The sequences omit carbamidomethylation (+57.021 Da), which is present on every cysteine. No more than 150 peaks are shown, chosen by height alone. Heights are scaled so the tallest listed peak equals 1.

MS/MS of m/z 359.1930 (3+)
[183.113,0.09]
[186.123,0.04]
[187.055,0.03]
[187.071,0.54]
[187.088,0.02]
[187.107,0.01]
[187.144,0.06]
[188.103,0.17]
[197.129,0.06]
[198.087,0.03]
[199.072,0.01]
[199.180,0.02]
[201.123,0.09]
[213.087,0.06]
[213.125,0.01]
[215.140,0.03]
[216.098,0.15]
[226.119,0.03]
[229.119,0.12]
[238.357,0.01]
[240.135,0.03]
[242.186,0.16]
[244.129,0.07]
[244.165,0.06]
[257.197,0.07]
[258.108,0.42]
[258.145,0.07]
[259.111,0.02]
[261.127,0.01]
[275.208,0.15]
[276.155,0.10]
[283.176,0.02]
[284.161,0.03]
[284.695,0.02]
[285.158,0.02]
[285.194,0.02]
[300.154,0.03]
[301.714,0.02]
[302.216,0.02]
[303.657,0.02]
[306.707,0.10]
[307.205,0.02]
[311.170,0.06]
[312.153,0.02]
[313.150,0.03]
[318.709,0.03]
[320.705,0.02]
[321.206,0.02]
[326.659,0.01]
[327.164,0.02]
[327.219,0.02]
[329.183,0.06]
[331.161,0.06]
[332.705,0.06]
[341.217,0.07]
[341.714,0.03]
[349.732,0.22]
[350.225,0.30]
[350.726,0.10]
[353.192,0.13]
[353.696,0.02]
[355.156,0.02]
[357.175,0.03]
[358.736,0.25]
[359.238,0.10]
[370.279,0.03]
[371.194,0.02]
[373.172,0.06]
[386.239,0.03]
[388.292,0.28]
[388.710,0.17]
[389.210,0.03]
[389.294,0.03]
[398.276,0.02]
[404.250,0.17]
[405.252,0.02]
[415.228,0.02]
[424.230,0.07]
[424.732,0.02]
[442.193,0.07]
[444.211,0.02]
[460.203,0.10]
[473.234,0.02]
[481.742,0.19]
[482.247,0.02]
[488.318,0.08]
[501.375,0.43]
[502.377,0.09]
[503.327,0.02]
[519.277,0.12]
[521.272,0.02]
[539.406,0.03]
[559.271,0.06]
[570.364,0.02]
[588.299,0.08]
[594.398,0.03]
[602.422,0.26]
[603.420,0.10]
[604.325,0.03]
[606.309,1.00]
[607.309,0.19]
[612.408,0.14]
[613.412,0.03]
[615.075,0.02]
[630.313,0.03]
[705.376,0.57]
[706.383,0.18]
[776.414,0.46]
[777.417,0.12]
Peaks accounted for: 606.309 (y5); 705.376 (y6); 776.414 (y7); 258.108 (DAA internal); 607.309 (y5 13C); 481.742 (y9++); 706.383 (y6 13C); 404.250 (y3); 388.710 (y7++); 353.192 (y6++); 229.119 (b2); 777.417 (y7 13C); 519.277 (y4); 276.155 (y2); 460.203 (SDKE internal); 201.123 (a2); 588.299 (y5-H2O); 258.145 (y2-H2O); 424.230 (y8++); 329.183 (AAVS internal); 331.161 (SDK internal); 373.172 (DKE internal); 300.154 (b3); 357.175 (DAAV internal); 386.239 (y3-H2O); 313.150 (SDK-H2O internal); 389.210 (y7++ 13C); 482.247 (y9++ 13C); 405.252 (y3 13C); 473.234 (y9-NH3++); 371.194 (b4); 259.111 (DAA internal 13C); 353.696 (y6++ 13C); 424.732 (y8++ 13C); 303.657 (y5++); 415.228 (y8-H2O++)
ID: IDAAVSDKEK
Certainty: confident, 99%
Modified residues: none; Precursor mass error: +1.4 ppm; Explained intensity: 47%; From protein: Stromelysin-2 (MMP10, P09238); Observed mass: 1074.557 Da; Order not fixed by the main ion series: E9-K10

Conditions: The sample was obtained from Homo sapiens. Sample conditions: material: exosomes (extracellular vesicles) from AML blasts; clinical group: acute myeloid leukemia; method: LC-MS/MS, Q Exactive. Protease used: trypsin. Method used for fragmentation: HCD.